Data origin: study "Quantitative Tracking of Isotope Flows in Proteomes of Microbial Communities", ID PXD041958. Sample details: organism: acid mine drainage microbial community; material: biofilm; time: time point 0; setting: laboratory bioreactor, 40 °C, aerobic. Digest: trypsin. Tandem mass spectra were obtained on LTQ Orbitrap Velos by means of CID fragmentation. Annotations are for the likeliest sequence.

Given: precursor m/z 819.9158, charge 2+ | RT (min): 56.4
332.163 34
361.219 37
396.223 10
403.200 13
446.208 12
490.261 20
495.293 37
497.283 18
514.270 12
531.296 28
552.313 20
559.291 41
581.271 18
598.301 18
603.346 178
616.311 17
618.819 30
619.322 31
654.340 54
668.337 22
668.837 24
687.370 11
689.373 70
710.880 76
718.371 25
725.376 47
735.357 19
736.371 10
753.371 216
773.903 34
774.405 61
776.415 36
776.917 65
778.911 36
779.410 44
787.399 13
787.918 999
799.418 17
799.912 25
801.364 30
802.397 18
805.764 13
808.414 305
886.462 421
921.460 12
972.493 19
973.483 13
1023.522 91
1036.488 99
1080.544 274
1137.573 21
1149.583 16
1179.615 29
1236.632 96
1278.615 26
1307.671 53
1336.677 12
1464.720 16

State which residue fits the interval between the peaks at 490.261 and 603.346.
A difference of 113.085 is observed; it matches leucine or isoleucine (L/I), residue mass 113.084.

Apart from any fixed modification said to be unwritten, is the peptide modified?
Yes. Modification entry: oxidation on M1.

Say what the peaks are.
787.92 -> precursor-CH4SO^2, 886.46 -> y_8, 1080.54 -> y_10, 753.37 -> b_8, 603.35 -> y_5, 1036.49 -> b_11, 1236.63 -> y_12, 1023.52 -> y_9, 710.88 -> y_14^2, 689.37 -> b_8-CH4SO, 654.34 -> y_13^2, 1307.67 -> y_13, 725.38 -> a_8, 559.29 -> b_6, 495.29 -> b_6-CH4SO, 361.22 -> y_3, 332.16 -> b_3, 619.32 -> y_12^2 13C, 618.82 -> y_12^2, 1179.62 -> y_11, 531.30 -> a_6, 1278.62 -> b_13, 718.37 -> y_6, 552.31 -> b_7-CH4SO, 490.26 -> y_4, 972.49 -> b_11-CH4SO, 735.36 -> b_8-H2O, 598.30 -> b_7-H2O, 616.31 -> b_7, 1464.72 -> b_15, 403.20 -> b_4, 921.46 -> b_10, 396.22 -> b_5-CH4SO

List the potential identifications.
M[Oxidation]ALAGVGHPADLESVR (prob. 0.99)

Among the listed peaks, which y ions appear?
y3, y4, y5, y6, y8, y9, y10, y11, y12, y13 and y14.